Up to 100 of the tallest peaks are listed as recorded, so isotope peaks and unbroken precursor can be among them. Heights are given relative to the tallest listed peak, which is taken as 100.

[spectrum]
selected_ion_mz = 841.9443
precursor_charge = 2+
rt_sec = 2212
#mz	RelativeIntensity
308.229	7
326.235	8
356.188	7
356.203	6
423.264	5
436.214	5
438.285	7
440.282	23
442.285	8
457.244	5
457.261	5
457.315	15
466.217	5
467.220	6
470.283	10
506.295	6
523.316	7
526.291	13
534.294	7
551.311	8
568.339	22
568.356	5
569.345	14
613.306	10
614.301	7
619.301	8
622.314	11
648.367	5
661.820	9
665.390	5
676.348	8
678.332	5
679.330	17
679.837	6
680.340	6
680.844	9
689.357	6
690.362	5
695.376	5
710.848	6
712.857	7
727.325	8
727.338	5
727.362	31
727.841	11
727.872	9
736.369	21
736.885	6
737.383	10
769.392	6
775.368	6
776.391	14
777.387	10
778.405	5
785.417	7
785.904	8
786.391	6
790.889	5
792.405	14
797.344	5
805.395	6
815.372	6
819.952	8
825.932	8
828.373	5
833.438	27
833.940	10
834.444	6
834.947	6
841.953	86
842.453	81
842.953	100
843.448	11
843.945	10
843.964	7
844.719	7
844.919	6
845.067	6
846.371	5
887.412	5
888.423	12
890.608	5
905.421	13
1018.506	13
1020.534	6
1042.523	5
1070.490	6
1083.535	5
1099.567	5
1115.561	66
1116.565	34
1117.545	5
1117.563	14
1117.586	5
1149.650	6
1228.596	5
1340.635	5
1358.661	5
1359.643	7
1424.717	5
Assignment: LVLNQPLQ[+0.9840]SYHELK [99%]
Mods: deamidation on Q8
Elemental formula: C77H123N19O23
Precursor error: -17.7 ppm
Bond coverage: 9 of 13
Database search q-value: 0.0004
Measured neutral mass: 1681.874 Da
Residues the ladder does not order: V2-L3, H11-K14
Annotated peaks: 526.291 (y_4) | 689.357 (y_5) | 776.391 (y_6) | 905.421 (y_7) | 1018.506 (y_8) | 1115.561 (y_9) | 622.314 (y_10++) | 679.330 (y_11++) | 785.417 (y_13++) | 326.235 (b_3) | 440.282 (b_4) | 568.339 (b_5) | 665.390 (b_6) | 887.412 (y_7-H2O) | 613.306 (y_10-H2O++) | 1340.635 (y_11-NH3) | 727.362 (y_12-NH3++) | 308.229 (b_3-H2O) | 551.311 (b_5-NH3) | 648.367 (b_6-NH3) | 833.438 (p-NH3++) | 841.953 (p++) | 356.188 (internal LNQ) | 727.338 (internal PLQ[+0.9840]SYH) | 569.345 (b_5 13C) | 679.837 (y_11++ 13C) | 680.340 (y_11++ 13C2) | 680.844 (y_11++ 13C3) | 690.362 (y_5 13C) | 833.940 (p-NH3++ 13C) | 834.444 (p-NH3++ 13C2) | 834.947 (p-NH3++ 13C3) | 842.453 (p++ 13C) | 842.953 (p++ 13C2) | 843.448 (p++ 13C3) | 1116.565 (y_9 13C) | 1117.563 (y_9 13C2)

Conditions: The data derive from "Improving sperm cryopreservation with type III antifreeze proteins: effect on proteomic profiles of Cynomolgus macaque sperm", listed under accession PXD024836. Sample details: organism: Macaca fascicularis; material: sperm. Cleaved with trypsin. Acquisition instrument: timsTOF Pro.